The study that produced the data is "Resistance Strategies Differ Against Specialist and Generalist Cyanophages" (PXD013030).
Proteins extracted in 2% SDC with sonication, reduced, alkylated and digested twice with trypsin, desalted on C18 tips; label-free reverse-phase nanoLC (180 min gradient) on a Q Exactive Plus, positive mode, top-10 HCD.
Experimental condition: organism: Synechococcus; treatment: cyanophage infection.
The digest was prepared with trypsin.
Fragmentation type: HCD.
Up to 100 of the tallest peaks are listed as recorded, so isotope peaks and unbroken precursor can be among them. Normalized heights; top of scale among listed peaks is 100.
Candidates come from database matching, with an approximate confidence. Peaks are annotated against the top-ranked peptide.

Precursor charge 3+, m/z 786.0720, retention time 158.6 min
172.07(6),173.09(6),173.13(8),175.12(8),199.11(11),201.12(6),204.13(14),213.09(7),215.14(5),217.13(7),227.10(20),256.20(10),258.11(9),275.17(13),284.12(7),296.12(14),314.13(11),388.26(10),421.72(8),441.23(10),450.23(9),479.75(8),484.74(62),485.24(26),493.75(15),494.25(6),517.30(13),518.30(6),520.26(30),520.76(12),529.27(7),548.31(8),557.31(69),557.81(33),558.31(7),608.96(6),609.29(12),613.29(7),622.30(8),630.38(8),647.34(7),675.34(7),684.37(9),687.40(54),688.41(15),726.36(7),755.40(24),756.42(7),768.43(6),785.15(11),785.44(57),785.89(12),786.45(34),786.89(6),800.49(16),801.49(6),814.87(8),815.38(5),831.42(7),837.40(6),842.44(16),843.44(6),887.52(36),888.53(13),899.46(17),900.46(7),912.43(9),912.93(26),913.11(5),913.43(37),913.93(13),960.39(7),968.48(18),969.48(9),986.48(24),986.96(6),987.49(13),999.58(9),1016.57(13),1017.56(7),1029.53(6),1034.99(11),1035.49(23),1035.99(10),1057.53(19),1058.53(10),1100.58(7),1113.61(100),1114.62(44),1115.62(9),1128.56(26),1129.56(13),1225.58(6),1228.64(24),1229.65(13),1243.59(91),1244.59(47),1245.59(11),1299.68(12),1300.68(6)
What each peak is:
1113.61	y11
1243.59	b12
557.31	y11++
484.74	b9-H2O++
687.40	y7
1244.59	b12 M+1
1114.62	y11 M+1
887.52	y9
557.81	y11++ M+1
520.26	b10-H2O++
1128.56	b11
485.24	b9-H2O++ M+1
755.40	b6
986.48	b9
1228.64	y12
227.10	int. PE
1057.53	b10
968.48	b9-H2O
899.46	b8
800.49	y8
842.44	b7
493.75	b9++
688.41	y7 M+1
296.12	int. PES-H2O
204.13	y2
517.30	y5
1229.65	y12 M+1
888.53	y9 M+1
1016.57	y10
987.49	b9 M+1
1129.56	b11 M+1
275.17	y3
520.76	b10-H2O++ M+1
1299.68	y13
1245.59	b12 M+2
314.13	int. PES
199.11	int. PE-CO
441.23	b8-H2O++
1058.53	b10 M+1
388.26	y4
256.20	a2
258.11	int. AAD
1115.62	y11 M+2
450.23	b8++
969.48	b9-H2O M+1
630.38	y6
622.30	b12++
173.13	int. SI-CO
548.31	y11-H2O++
421.72	b7++
213.09	int. DP
558.31	y11++ M+2
1017.56	y10 M+1
900.46	b8 M+1
529.27	b10++
284.12	int. ADP
613.29	b12-H2O++
1225.58	b12-H2O
518.30	y5 M+1
1029.53	a10
201.12	int. SI
843.44	b7 M+1
801.49	y8 M+1
1300.68	y13 M+1
494.25	b9++ M+1
Match: [Carbamidomethyl]-LIRDEASGSAADPESIGIELAGK (50%) / LIRDE[Carbamidomethyl]ASGSAADPESIGIELAGK (10%) / LIRD[Carbamidomethyl]EASGSAADPESIGIELAGK (5%)
The site of the modification is ambiguous.
Precursor neutral mass: 2355.194 Da